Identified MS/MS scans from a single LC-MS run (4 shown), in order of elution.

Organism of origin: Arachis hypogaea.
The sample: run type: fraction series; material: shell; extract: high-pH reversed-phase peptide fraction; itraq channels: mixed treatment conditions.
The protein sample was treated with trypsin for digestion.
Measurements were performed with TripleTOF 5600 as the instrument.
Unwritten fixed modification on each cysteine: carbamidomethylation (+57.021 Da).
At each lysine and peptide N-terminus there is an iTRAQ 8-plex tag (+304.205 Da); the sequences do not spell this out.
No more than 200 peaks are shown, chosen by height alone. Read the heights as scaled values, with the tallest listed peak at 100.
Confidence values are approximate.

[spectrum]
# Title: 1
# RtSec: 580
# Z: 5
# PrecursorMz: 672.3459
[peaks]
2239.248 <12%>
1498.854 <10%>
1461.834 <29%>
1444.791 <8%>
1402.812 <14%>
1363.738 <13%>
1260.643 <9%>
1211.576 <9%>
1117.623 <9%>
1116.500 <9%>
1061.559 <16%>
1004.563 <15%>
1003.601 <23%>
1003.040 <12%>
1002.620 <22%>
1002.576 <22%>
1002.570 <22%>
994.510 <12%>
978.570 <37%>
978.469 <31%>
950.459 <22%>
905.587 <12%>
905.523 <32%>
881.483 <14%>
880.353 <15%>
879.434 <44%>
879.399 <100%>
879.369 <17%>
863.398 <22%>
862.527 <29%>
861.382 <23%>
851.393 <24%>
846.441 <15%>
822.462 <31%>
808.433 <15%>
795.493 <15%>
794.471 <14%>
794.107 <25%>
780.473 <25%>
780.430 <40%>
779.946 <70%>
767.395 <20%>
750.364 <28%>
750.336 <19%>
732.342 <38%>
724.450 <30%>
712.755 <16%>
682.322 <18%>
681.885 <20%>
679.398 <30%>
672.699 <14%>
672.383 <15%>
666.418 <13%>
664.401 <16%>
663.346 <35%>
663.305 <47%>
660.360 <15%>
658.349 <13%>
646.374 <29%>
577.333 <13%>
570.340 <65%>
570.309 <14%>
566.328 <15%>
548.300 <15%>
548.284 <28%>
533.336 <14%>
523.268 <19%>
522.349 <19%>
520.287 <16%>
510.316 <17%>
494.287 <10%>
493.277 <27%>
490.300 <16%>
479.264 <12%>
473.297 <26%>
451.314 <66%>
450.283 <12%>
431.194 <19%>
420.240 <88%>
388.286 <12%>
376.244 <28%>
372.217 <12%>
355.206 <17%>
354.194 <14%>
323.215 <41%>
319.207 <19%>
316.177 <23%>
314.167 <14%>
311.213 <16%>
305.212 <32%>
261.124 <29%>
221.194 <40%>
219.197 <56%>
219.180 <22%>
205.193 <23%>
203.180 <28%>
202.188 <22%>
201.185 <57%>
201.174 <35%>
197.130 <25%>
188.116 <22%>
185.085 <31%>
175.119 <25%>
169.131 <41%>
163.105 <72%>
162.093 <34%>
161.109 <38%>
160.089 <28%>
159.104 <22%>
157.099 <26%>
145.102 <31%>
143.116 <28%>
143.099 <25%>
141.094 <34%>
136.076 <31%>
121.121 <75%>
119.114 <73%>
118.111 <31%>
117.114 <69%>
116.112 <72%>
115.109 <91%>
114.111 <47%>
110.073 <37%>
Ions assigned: 114.111 -> tag reporter | 115.109 -> tag reporter | 116.112 -> tag reporter | 117.114 -> tag reporter | 118.111 -> tag reporter | 119.114 -> tag reporter | 121.121 -> tag reporter | 175.119 -> y1 | 305.212 -> whole tag | 355.206 -> y7-NH3(2+) | 420.240 -> b1 | 450.283 -> internal PPVR | 510.316 -> y10(2+) | 548.300 -> b2 | 570.340 -> y6 | 646.374 -> y13(2+) | 664.401 -> y17(3+) | 681.885 -> y14(2+) | 732.342 -> b4-H2O | 750.364 -> b4 | 779.946 -> y16(2+) | 794.107 -> y22(3+) | 861.382 -> b5-H2O | 879.399 -> b5 | 905.523 -> y9-NH3 | 978.469 -> b6 | 1002.576 -> y10-NH3 | 1444.791 -> y15-NH3 | 1461.834 -> y15
Peptide call: DQN[Deamidated]SEVASSSGKPVAASNPPVRPAGLGR, probability 95%
Molecular formula: C128[13C]14H237N43[15N]2O48
Calculated monoisotopic mass: 3356.7898 Da

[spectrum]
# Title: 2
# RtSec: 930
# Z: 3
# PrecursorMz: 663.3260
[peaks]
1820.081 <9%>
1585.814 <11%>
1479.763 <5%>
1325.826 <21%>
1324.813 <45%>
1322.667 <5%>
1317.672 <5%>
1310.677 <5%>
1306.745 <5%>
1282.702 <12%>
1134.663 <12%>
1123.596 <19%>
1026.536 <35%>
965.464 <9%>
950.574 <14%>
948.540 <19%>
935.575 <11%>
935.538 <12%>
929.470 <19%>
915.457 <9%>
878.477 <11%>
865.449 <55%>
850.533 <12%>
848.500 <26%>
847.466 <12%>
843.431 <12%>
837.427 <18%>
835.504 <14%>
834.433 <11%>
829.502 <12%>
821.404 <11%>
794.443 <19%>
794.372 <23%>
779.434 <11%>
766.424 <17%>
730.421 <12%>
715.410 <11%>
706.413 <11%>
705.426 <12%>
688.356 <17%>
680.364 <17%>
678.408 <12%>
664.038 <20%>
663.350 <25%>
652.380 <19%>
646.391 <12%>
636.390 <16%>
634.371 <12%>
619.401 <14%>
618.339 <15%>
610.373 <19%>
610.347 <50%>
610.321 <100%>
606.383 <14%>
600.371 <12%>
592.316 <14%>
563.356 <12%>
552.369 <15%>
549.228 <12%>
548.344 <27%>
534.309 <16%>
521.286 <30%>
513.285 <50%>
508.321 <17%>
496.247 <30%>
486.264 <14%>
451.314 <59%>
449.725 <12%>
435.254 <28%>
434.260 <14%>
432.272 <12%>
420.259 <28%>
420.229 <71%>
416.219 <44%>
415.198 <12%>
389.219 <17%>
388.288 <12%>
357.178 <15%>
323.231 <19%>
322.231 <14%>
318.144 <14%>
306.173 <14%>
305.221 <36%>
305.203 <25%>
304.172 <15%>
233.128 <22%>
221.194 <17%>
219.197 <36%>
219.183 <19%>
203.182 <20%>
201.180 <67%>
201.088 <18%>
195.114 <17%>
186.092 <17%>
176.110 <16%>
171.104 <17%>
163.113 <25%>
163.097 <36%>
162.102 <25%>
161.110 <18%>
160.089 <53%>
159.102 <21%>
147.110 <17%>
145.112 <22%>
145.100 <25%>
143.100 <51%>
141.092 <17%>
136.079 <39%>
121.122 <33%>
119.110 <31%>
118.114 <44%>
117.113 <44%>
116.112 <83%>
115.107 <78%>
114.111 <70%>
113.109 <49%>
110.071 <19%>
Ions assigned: 113.109 -> tag reporter | 114.111 -> tag reporter | 115.107 -> tag reporter | 116.112 -> tag reporter | 117.113 -> tag reporter | 118.114 -> tag reporter | 119.110 -> tag reporter | 121.122 -> tag reporter | 160.089 -> y3(2+) | 318.144 -> internal PYG | 415.198 -> internal PPYG | 416.219 -> y4 | 420.229 -> b1 | 496.247 -> y5-NH3 | 513.285 -> y5 | 592.316 -> y6-H2O | 610.321 -> y6 | 652.380 -> a3 | 663.350 -> precursor(3+) | 680.364 -> b3 | 766.424 -> y8 | 794.372 -> b4 | 837.427 -> a5 | 865.449 -> b5 | 929.470 -> y9 | 1026.536 -> y10 | 1123.596 -> y11
Peptide call: DPYNAPPYGVPPPGSR, probability 99%
Molecular formula: C84[13C]7H134N23[15N]O26
Calculated monoisotopic mass: 1987.0106 Da
Cleavage: one end was not made by the enzyme

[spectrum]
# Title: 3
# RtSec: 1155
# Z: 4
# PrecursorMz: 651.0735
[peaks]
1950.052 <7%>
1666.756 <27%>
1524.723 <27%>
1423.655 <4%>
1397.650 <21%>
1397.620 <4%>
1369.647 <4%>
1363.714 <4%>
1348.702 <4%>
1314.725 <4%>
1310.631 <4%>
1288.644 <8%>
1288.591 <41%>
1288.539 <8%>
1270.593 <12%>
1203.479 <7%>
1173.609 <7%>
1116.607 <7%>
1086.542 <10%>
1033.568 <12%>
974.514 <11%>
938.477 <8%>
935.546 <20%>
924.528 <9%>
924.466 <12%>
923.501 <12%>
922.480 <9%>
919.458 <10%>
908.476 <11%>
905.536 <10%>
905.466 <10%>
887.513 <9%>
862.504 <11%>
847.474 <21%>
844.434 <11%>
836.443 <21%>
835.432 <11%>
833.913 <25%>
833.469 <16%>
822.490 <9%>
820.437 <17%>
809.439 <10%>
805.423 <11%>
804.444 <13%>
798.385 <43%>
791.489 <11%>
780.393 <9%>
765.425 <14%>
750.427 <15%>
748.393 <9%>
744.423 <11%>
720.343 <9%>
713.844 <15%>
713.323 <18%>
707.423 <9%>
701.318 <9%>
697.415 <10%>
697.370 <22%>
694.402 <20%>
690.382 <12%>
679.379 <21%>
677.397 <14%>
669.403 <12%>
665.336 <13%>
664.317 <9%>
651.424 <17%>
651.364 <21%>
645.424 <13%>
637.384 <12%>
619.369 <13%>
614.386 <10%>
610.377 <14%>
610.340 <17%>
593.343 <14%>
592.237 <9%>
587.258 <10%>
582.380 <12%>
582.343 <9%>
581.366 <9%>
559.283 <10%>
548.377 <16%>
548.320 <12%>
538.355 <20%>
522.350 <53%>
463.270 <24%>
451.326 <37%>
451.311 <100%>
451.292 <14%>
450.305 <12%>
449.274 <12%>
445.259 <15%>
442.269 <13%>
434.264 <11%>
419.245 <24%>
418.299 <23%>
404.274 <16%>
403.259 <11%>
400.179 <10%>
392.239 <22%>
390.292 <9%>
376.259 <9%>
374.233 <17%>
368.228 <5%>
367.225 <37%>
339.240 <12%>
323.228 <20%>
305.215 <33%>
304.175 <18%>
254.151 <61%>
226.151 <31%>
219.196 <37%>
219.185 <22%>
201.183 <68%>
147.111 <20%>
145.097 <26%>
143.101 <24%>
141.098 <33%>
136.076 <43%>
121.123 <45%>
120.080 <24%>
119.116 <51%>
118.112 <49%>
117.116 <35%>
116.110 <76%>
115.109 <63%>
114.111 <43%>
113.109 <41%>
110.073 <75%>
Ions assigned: 110.073 -> imm H | 113.109 -> tag reporter | 114.111 -> tag reporter | 115.109 -> tag reporter | 116.110 -> tag reporter | 117.116 -> tag reporter | 118.112 -> tag reporter | 119.116 -> tag reporter | 136.076 -> imm Y | 226.151 -> y1(2+) | 374.233 -> y4-H2O(2+) | 392.239 -> b1 | 445.259 -> b2-H2O | 451.311 -> y1 | 463.270 -> b2 | 522.350 -> y2 | 582.343 -> a3 | 610.340 -> b3 | 679.379 -> b4-H2O | 697.370 -> b4 | 713.323 -> b10(2+) | 748.393 -> y4-NH3 | 765.425 -> y4 | 798.385 -> b12(2+) | 833.913 -> b13(2+) | 836.443 -> y5 | 905.466 -> b6-H2O | 923.501 -> b6 | 935.546 -> y6 | 1086.542 -> b7 | 1270.593 -> b9-H2O | 1288.591 -> b9 | 1524.723 -> b11 | 1666.756 -> b13
Peptide call: SAFSPEYSN[Deamidated]HVAAVANEAK, probability 95%
Molecular formula: C101[13C]14H177N29[15N]2O37
Calculated monoisotopic mass: 2600.3332 Da

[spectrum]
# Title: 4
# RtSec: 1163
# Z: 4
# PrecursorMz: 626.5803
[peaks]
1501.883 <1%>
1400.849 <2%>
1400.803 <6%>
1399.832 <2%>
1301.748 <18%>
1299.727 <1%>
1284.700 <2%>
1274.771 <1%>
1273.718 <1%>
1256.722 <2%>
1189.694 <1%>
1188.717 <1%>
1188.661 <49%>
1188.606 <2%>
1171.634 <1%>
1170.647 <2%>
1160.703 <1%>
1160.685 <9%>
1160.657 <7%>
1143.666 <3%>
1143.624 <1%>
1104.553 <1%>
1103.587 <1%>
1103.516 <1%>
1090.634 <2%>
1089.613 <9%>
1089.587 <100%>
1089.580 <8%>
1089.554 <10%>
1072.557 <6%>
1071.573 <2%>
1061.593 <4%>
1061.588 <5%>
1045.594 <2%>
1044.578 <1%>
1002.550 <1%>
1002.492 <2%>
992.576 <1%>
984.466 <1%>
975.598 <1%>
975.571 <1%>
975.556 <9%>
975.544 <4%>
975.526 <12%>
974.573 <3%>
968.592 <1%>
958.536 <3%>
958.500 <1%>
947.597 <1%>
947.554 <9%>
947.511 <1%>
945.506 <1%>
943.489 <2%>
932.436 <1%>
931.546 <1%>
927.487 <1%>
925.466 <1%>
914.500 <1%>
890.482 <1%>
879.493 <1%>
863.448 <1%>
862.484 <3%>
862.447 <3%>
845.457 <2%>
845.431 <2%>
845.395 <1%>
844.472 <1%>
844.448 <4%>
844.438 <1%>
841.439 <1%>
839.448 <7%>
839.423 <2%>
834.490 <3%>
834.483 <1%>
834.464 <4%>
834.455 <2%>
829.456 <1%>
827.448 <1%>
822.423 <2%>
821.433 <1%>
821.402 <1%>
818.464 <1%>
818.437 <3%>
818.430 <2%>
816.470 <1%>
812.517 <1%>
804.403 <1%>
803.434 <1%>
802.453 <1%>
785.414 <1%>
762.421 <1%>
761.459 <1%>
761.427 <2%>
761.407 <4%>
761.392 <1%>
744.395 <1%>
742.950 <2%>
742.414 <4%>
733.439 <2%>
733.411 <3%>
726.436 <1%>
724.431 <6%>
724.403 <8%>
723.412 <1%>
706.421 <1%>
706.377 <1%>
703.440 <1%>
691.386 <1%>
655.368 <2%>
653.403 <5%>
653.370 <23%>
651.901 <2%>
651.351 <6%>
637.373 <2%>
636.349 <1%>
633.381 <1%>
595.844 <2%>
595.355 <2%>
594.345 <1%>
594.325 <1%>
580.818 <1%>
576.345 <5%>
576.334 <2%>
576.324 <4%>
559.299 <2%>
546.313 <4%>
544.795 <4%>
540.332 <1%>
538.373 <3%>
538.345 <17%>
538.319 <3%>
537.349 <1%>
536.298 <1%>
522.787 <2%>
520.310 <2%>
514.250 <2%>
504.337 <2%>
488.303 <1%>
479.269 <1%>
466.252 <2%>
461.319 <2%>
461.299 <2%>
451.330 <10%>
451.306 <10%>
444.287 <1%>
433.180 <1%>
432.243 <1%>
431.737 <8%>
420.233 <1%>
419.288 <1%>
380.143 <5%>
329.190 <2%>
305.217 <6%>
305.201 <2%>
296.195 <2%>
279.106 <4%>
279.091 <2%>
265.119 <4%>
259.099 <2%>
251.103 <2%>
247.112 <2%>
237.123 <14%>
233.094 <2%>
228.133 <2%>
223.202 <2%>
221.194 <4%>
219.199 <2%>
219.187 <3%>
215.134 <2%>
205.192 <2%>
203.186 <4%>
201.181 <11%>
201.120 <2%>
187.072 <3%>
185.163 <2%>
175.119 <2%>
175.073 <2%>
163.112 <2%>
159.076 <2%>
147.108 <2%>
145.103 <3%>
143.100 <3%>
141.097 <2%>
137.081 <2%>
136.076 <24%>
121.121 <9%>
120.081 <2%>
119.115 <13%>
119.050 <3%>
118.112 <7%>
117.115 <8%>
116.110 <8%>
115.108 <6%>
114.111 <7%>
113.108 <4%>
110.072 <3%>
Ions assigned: 113.108 -> tag reporter | 114.111 -> tag reporter | 115.108 -> tag reporter | 116.110 -> tag reporter | 117.115 -> tag reporter | 118.112 -> tag reporter | 119.115 -> tag reporter | 121.121 -> tag reporter | 136.076 -> imm Y | 137.081 -> imm Y isotope | 159.076 -> internal DA-CO | 187.072 -> internal DA | 201.120 -> internal VT | 228.133 -> internal LN | 237.123 -> internal TY-CO | 247.112 -> internal TY-H2O | 265.119 -> internal TY | 305.217 -> whole tag | 380.143 -> internal TYD | 420.233 -> y5(2+) | 431.737 -> b5(2+) | 432.243 -> b5(2+) isotope | 451.330 -> y1 | 461.319 -> b1 | 479.269 -> b6-H2O(2+) | 536.298 -> b7-H2O(2+) | 538.345 -> y2 | 559.299 -> b2-NH3 | 576.345 -> b2 | 633.381 -> b3 | 636.349 -> y3-NH3 | 651.351 -> b9(2+) | 653.370 -> y3 | 706.421 -> y4-H2O | 724.403 -> y4 | 742.414 -> b11-H2O(2+) | 742.950 -> b11-NH3(2+) | 744.395 -> b4-NH3 | 761.427 -> b4 | 762.421 -> b4 isotope | 821.433 -> y12(2+) | 822.423 -> y5-NH3 | 834.464 -> a5 | 839.448 -> y5 | 844.448 -> b5-H2O | 845.431 -> b5-NH3 | 862.484 -> b5 | 890.482 -> b13(2+) | 927.487 -> y14-NH3(2+) | 947.554 -> a6 | 958.536 -> b6-NH3 | 975.556 -> b6 | 984.466 -> y6-H2O | 1002.492 -> y6 | 1061.593 -> a7 | 1071.573 -> b7-H2O | 1072.557 -> b7-NH3 | 1089.587 -> b7 | 1103.516 -> y7 | 1160.657 -> a8 | 1170.647 -> b8-H2O | 1171.634 -> b8-NH3 | 1188.661 -> b8 | 1284.700 -> b9-NH3 | 1301.748 -> b9 | 1400.803 -> b10 | 1501.883 -> b11
Peptide call: RDGQTLNVLVTYDAN[Deamidated]SK, probability 99%
Molecular formula: C94[13C]14H179N29[15N]2O36
Calculated monoisotopic mass: 2502.3539 Da